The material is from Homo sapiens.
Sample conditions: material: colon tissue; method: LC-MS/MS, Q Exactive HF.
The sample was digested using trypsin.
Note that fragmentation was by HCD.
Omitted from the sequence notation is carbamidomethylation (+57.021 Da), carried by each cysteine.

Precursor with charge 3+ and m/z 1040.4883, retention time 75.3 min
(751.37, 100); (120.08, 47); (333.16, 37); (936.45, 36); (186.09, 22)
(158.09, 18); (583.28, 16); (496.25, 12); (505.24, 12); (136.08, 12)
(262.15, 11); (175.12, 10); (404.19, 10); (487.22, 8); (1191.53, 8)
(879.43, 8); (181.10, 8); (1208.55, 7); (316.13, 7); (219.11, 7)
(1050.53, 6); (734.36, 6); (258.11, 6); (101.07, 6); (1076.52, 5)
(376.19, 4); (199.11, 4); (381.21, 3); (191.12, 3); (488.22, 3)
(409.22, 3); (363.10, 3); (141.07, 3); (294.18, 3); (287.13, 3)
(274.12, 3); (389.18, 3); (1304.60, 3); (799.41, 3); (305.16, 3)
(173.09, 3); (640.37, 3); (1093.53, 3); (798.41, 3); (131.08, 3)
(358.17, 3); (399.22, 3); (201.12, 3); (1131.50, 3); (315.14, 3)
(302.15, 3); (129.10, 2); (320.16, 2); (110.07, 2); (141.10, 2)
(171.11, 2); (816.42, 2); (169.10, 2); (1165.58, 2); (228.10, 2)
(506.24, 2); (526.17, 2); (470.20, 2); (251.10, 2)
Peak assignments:
175.12	y(1) +R
262.15	y(2) +S
409.22	y(3) +F
496.25	y(4) +S
583.28	y(5) +S
751.37	y(7) +PA
376.19	y(7)²⁺
879.43	y(8) +Q
936.45	y(9) +G
1093.53	y(10) +R(+0.98)
1208.55	y(11) +D
186.09	b(2) +NA
333.16	b(3) +F
404.19	b(4) +A
505.24	b(5) +T
816.42	b(8) +PTI
734.36	y(7)-NH3
1076.52	y(10)-NH3
1191.53	y(11)-NH3
315.14	b(3)-H2O
316.13	b(3)-NH3
487.22	b(5)-H2O
488.22	b(5)-NH3
798.41	b(8)-H2O
158.09	a(2)
305.16	a(3)
141.10	internal-PA-CO
169.10	internal-PA
171.11	internal-TP-CO
173.09	internal-AT
181.10	internal-TP-H2O
191.12	internal-AF-CO
199.11	internal-TP
201.12	internal-IS
219.11	internal-AF
258.11	internal-QE
302.15	internal-FAT-H2O
320.16	internal-FAT
363.10	internal-SCD
399.22	internal-PTIS
640.37	internal-PTISLQ
101.07	immonium Q
120.08	immonium F
136.08	immonium Y
Proposed peptides:
* NAFATPTISLQESCDYLDR(+0.98)GQPASSFSR - fairly high, 95%
Calculated mass: 3118.4302 Da | Matched intensity: 89% | Backbone bonds with an ion: 15 of 27 | Protein: Transcription elongation factor SPT6 (SUPT6H, Q7KZ85) | Location: 323-350